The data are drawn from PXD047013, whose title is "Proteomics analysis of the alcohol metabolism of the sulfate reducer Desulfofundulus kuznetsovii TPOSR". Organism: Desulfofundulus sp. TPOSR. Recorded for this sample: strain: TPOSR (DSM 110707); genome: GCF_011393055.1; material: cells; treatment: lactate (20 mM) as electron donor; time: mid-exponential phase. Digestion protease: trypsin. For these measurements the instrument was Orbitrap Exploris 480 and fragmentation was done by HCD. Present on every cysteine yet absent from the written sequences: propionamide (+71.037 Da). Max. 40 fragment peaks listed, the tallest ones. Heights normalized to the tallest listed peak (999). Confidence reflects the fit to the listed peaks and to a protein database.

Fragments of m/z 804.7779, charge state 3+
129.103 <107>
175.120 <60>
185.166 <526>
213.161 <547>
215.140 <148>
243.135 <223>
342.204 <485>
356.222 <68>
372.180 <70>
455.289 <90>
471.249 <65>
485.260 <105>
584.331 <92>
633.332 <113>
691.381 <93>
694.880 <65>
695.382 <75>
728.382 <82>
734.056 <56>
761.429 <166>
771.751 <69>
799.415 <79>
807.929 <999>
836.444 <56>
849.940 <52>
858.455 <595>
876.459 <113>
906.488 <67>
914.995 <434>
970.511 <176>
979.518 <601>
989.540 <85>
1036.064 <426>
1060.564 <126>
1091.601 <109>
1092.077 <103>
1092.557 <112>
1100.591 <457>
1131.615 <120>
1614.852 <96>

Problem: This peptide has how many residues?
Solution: 22 residues in total.

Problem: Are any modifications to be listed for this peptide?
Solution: No modification to report.

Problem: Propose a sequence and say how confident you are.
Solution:
#1 VLEIELTPEEKAALDKSANSVR (high, 99%)

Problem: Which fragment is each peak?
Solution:
175.120 → y1
185.166 → a2
213.161 → b2
215.140 → internal LT
243.135 → internal LE
342.204 → b3
356.222 → internal LEI
372.180 → internal EIE
455.289 → b4
485.260 → internal LEIE
584.331 → b5
633.332 → y6
694.880 → y13 2+
695.382 → y13 2+ isotope
734.056 → y20 3+
761.429 → y7
771.751 → y21 3+
799.415 → y15-NH3 2+
807.929 → y15 2+
849.940 → y16-NH3 2+
858.455 → y16 2+
876.459 → y8
906.488 → y17-NH3 2+
914.995 → y17 2+
970.511 → y18-H2O 2+
979.518 → y18 2+
989.540 → y9
1036.064 → y19 2+
1092.077 → y20-NH3 2+
1100.591 → y20 2+
1131.615 → y11
1614.852 → y15